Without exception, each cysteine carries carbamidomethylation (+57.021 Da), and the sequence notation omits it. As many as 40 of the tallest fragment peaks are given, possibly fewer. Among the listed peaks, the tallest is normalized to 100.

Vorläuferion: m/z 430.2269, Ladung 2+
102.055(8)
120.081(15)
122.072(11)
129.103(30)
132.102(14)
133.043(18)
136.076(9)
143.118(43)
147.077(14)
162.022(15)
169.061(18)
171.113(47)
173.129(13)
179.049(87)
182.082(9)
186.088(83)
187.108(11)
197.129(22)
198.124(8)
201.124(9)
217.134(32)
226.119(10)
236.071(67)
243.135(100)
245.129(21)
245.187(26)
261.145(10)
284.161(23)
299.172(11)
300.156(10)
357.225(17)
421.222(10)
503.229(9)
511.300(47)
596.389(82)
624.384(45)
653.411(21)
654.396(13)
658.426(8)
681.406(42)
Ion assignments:
179.049: y1
596.389: a6
236.071: y2
511.300: b5
624.384: b6
681.406: b7
653.411: a7
133.043: imm C(cam)
357.225: b3
421.222: p-H2O++
503.229: y5
Sequence: RLSPGLGC
Confidence in the match: 99%
Close rivals: nothing close
PTMs: only the fixed ones | Elemental formula: C35H62N12O11S | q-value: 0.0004 | Protein's organism: Homo sapiens | Termini: one end was not made by the enzyme

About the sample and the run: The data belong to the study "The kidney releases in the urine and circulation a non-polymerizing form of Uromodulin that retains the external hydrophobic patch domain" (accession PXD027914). Derived from Homo sapiens. Sample details: method: Orbitrap Fusion Lumos, chymotrypsin digest, EThcD. Digestion: chymotrypsin. Note that fragmentation was by HCD.